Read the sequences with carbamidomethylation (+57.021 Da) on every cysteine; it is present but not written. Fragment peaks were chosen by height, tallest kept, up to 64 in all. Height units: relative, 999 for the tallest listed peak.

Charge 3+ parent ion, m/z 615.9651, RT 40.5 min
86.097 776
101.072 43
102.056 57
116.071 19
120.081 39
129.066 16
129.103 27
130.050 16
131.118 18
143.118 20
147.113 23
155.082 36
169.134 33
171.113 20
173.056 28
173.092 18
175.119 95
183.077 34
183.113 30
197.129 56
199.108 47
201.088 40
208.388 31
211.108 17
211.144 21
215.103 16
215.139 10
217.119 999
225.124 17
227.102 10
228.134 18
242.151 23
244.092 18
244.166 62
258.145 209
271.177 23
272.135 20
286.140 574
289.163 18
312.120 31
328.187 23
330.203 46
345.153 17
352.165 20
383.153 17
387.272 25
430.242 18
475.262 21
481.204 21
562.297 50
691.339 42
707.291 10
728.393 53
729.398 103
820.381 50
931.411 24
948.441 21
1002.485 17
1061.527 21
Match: EAEASTPVLQEESSVNR [0.99]
Molecular formula: C75H124N22O32 | Share of listed intensity explained: 46% | Backbone bonds with an ion: 9 of 16 | Source protein: KIAA1045 RING finger domain-containing protein (PHF24, A0ABI7XJB5) | Taxon: Felis catus | Order not shown by the fragments: E1-A2, E3-V8, S14-V15
Assigned peaks:
  86.097 immonium L/I
  286.140 int(STP)
  175.119 y(1)
  102.056 a(1)
  820.381 y(7)
  562.297 y(5)
  101.072 immonium Q
  691.339 y(6)
  201.088 b(2)
  183.077 b(2)-H2O
  312.120 b(3)-H2O
  931.411 y(8)-NH3
  948.441 y(8)
  475.262 y(4)
  1061.527 y(9)
  272.135 y(2)-NH3
  173.092 a(2)
  289.163 y(2)
  383.153 b(4)-H2O

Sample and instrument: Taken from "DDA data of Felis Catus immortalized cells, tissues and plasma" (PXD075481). This sample is of Felis catus origin. Resource study building a PeptideAtlas of the domestic cat proteome from immortalized feline cell lines, several tissues and serum using DDA proteomics. Tissues come from a single healthy cat, acquired as technical replicate runs; the aim is identification coverage, not comparison between groups. Cleavage enzyme: trypsin. Spectra were recorded on Q Exactive HF using HCD fragmentation.